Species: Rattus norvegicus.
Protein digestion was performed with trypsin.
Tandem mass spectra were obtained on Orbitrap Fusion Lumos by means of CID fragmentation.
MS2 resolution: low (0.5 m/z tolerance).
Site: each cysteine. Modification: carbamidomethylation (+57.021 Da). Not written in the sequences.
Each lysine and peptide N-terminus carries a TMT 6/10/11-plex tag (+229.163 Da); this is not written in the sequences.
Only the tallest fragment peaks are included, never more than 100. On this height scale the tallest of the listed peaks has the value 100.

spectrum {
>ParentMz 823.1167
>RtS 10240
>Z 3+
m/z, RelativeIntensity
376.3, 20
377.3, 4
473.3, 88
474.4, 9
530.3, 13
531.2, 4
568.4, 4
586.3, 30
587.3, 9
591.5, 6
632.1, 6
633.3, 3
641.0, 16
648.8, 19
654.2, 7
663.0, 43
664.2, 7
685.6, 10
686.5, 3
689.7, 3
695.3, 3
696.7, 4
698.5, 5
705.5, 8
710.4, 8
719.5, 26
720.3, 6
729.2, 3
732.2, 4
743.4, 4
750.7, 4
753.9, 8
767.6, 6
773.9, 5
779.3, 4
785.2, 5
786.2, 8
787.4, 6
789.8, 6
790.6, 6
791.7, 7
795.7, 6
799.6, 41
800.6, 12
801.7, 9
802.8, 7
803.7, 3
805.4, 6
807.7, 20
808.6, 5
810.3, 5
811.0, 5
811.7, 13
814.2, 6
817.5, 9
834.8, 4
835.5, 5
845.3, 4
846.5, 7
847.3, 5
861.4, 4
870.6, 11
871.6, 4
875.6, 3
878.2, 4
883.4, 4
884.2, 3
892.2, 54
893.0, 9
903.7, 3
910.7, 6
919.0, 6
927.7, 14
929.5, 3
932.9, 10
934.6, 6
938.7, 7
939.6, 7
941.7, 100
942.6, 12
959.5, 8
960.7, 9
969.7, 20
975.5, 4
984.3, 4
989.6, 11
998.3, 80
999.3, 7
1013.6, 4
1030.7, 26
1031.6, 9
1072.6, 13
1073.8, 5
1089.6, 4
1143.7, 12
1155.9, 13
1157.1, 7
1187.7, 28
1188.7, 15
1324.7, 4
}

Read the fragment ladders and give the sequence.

The precursor appears at m/z 823.1167 with charge 3+; its neutral mass is 2466.328 Da.

The y ions, taken from the C-terminus, build up from water plus a proton (19.018):
y1 376.3: +357.3 = K(+229.16)
y2 473.3: +97.0 = P
y3 586.3: +113.0 = L/I
y4 685.6: +99.3 = V
y5 799.6: +114.0 = N
y6 870.6: +71.0 = A
y7 1030.7: +160.1 = C(+57.02)
y8 1143.7: +113.0 = L/I
Taking the last y ion from MH+ leaves 1323.6 = unidentified residues

From the N-terminus, the b series, with one proton (1.007) as its origin:
b(n) 530.3: +529.3 = possibly H + Y, or N + W, after taking off the terminal +229.16 (order not shown)
b(n) 846.5: +316.2 = possibly C(+57.02) + R (order not shown)
b(n) 959.5: +113.0 = L/I
b(n) 1072.6: +113.1 = L/I
b(n) 1187.7: +115.1 = D
b(n) 1324.7: +137.0 = H

That gives [529.3][316.2]LLDHLCANVLPK; these steps do not settle the rest. L is written for L/I.

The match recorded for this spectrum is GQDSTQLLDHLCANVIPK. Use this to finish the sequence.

Gap 529.3 -> (tmt)-GQD (529.270)
Gap 316.2 -> STQ (316.138)
The whole peptide comes to 2466.331 Da, against 2466.328 measured.

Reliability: firm
Fragment assignments:
376.3,y1
473.3,y2
586.3,y3
685.6,y4
799.6,y5
870.6,y6
1030.7,y7
1143.7,y8
641.0,y9(2+)
698.5,y10(2+)
811.7,y12(2+)
875.6,y13(2+)
969.7,y15(2+)
530.3,b3
846.5,b6
959.5,b7
1072.6,b8
1187.7,b9
1324.7,b10
663.0,b10(2+)
719.5,b11(2+)
892.2,b14(2+)
941.7,b15(2+)
998.3,b16(2+)
1013.6,y7-NH3
960.7,y15-H2O(2+)
817.5,precursor-H2O(3+)
377.3,y1+i
474.4,y2+i
531.2,b3+i
587.3,y3+i
686.5,y4+i
800.6,y5+i
847.3,b6+i
871.6,y6+i
1031.6,y7+i
1188.7,b9+i